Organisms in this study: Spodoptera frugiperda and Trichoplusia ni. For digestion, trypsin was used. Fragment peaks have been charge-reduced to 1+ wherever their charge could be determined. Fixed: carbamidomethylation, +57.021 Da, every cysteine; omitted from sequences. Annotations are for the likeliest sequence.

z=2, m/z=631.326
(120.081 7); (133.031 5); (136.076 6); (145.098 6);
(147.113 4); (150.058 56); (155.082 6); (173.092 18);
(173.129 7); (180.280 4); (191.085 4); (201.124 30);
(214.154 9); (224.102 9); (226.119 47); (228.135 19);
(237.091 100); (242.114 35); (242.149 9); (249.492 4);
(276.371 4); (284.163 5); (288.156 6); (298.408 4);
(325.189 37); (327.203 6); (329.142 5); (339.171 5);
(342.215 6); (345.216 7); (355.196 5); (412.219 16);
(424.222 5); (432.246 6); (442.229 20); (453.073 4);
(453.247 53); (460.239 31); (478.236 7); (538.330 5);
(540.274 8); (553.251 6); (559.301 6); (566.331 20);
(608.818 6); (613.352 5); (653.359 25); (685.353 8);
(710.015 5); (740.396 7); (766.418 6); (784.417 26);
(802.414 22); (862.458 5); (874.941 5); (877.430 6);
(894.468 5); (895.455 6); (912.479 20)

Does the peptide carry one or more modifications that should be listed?
No, nothing to report.

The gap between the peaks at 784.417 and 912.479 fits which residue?
A gap of 128.062 fits glutamine (Q), residue mass 128.059.

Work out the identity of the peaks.
mz,ion
150.058,y1
237.091,y2
478.236,y4
802.414,y7
173.092,b2
460.239,b5
685.353,b7
784.417,b8
912.479,b9
155.082,b2-H2O
242.114,b3-H2O
355.196,b4-H2O
442.229,b5-H2O
766.418,b8-H2O
894.468,b9-H2O
895.455,b9-NH3
145.098,a2
432.246,a5
173.129,internal SL-CO
201.124,internal SL
214.154,internal QL-CO
226.119,internal PQ
228.135,internal QV
242.149,internal QL
288.156,internal SLS
325.189,internal PQV
412.219,internal SPQV
453.247,internal PQVQ
566.331,internal PQVQL
653.359,internal PQVQLS

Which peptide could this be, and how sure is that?
ATSLSPQVQLSM (99%)